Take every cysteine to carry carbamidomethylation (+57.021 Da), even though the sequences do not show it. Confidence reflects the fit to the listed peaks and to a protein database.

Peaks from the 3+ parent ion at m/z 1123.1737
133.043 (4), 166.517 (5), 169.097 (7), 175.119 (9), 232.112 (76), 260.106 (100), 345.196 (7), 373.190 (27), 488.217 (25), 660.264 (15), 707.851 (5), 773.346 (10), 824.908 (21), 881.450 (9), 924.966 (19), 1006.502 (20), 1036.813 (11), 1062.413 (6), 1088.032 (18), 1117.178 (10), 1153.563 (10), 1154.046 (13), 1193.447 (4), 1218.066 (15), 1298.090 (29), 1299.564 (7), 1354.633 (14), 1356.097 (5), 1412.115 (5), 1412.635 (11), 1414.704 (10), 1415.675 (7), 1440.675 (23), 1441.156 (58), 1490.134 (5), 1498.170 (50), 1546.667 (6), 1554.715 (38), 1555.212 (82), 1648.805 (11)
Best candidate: CVIDGDLCEMYYSLPHPVQEMIANELDR
Est. probability: 99%
Formula: C144H223N37O48S4 | Bond coverage: 14 of 27 | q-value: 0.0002 | Protein: Pre-mRNA-splicing factor prp12 (prp12, Q9UTT2) | Position in protein: 1162-1189 | Order taken from the database: C1-V2, G5-D6, P15-H16, P17-D27
Peak identities:
133.043 4 a1
166.517 5 ?
169.097 7 ?
175.119 9 y1
232.112 76 a2
260.106 100 b2
345.196 7 a3
373.190 27 b3
488.217 25 b4
660.264 15 b6
707.851 5 y12++
773.346 10 b7
824.908 21 y14++
881.450 9 y15++
924.966 19 y16++
1006.502 20 y17++
1036.813 11 y26+++
1062.413 6 b9
1088.032 18 y18++
1117.178 10 prec-H2O+++
1153.563 10 y19++
1154.046 13 ?
1193.447 4 b10
1218.066 15 y20++
1298.090 29 y21++
1299.564 7 ?
1354.633 14 y22++
1356.097 5 ?
1412.115 5 ?
1412.635 11 ?
1414.704 10 y12
1415.675 7 ?
1440.675 23 y24++
1441.156 58 ?
1490.134 5 ?
1498.170 50 y25++
1546.667 6 ?
1554.715 38 y26++
1555.212 82 y26++ iso1
1648.805 11 y14

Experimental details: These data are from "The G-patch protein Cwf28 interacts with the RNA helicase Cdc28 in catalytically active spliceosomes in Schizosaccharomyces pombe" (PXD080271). In terms of species, the sample is from Schizosaccharomyces pombe. Sample conditions: strain: h- cwf28-TAP::KanMX4; genotype: Cwf28 C-terminally TAP-tagged; material: tandem affinity purification eluate from cells; treatment: bait: Cwf28-TAP; medium: YE + 5S, 32 °C; extract: tandem affinity purification, tryptic digest. Cleavage enzyme: trypsin. Peptides were fragmented with HCD and the spectra were recorded on LTQ Orbitrap Elite.